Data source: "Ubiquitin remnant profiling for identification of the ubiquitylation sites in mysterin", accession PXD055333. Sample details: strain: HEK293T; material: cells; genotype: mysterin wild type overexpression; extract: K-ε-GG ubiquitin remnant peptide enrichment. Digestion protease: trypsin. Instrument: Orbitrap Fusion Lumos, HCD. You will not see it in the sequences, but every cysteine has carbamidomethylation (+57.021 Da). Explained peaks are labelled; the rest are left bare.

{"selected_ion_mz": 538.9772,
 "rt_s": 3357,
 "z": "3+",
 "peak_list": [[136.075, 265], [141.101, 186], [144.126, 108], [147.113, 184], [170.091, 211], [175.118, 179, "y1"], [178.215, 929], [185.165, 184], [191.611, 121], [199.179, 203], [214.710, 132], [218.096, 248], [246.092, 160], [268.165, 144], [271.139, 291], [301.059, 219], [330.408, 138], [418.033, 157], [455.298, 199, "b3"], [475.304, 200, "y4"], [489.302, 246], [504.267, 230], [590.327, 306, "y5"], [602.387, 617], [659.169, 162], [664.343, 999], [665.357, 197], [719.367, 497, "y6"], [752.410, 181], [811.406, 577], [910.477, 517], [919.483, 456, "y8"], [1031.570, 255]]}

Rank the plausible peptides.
{"LK[GG]VIQSLEDTAKR": "99%"}

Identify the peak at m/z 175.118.
m/z 175.118, ion y1, the last residue (R), charge 1+.

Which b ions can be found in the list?
b3.

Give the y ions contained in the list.
y1, y4, y5, y6 and y8.

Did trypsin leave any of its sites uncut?
1 altogether: after K12.